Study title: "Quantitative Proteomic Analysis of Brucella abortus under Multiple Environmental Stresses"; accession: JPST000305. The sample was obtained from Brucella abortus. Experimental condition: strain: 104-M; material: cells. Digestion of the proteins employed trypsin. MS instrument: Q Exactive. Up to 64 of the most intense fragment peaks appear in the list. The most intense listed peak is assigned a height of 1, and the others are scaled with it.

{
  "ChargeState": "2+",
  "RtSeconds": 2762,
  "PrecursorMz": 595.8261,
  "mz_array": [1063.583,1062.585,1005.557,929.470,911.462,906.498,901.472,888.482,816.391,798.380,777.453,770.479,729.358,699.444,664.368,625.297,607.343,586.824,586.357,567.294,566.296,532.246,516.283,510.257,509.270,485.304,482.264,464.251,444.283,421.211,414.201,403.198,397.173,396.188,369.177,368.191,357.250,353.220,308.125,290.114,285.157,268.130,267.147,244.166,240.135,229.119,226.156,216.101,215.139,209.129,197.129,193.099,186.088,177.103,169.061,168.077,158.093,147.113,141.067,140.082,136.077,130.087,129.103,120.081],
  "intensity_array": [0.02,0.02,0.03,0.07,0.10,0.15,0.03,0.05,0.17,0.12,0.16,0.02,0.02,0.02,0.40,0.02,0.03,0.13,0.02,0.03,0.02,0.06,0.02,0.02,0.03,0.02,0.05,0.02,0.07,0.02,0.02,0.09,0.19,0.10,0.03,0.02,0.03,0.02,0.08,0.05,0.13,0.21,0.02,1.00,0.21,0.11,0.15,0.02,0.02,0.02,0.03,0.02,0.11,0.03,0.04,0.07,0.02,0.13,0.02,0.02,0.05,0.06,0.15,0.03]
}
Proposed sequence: QGVEIGYSIPK, probability 99%
Modified residues: none
Molecular formula: C54H87N13O17
Error: +2.8 ppm
Bonds covered: 10 of 10
Protein's organism: Brucella abortus
Order taken from the database: none
Peak annotations: 147.113 [y1] | 244.166 [y2] | 357.250 [y3] | 444.283 [y4] | 607.343 [y5] | 664.368 [y6] | 777.453 [y7] | 906.498 [y8] | 1005.557 [y9] | 1062.585 [y10] | 186.088 [b2] | 285.157 [b3] | 414.201 [b4] | 129.103 [y1-H2O] | 130.087 [y1-NH3] | 226.156 [y2-H2O] | 888.482 [y8-H2O] | 168.077 [b2-H2O] | 169.061 [b2-NH3] | 267.147 [b3-H2O] | 268.130 [b3-NH3] | 396.188 [b4-H2O] | 397.173 [b4-NH3] | 509.270 [b5-H2O] | 510.257 [b5-NH3] | 566.296 [b6-H2O] | 729.358 [b7-H2O] | 816.391 [b8-H2O] | 929.470 [b9-H2O] | 158.093 [a2] | 586.824 [precursor-H2O²⁺] | 229.119 [internal VE] | 290.114 [internal GYS-H2O] | 308.125 [internal GYS] | 421.211 [internal IGYS] | 136.077 [imm Y] | 1063.583 [y10 iso1]